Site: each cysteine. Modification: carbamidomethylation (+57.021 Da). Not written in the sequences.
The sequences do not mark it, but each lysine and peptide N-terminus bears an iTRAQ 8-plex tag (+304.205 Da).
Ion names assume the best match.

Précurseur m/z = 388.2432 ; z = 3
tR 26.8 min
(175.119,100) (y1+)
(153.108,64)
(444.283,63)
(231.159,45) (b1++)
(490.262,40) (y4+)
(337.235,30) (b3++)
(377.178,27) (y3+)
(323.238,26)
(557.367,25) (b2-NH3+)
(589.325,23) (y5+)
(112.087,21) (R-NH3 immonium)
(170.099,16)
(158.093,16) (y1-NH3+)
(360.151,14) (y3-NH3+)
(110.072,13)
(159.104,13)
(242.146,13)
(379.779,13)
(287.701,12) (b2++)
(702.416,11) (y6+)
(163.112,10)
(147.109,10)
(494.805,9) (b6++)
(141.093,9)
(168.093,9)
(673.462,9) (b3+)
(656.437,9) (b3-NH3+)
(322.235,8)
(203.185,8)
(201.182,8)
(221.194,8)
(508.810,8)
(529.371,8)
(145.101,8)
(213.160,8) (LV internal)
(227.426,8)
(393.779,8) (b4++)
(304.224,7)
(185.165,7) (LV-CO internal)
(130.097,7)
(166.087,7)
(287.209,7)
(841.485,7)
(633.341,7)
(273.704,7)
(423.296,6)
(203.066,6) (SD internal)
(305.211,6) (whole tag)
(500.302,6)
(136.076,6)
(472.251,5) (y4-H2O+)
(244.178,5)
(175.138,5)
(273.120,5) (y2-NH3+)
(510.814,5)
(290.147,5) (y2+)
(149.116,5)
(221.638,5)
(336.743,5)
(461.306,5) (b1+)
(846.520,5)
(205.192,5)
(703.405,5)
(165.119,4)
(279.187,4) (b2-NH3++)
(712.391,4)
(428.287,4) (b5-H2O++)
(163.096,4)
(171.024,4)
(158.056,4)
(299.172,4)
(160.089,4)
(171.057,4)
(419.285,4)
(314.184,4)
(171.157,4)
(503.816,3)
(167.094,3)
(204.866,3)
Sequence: RLVISDR (99%)
Monoisotopic mass: 1161.7137 Da
Backbone bonds with an ion: 6 of 6
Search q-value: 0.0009
Neutral mass: 1161.708 Da

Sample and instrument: The sample derives from Capra hircus. The protease here was trypsin. Spectrometer: Q Exactive HF.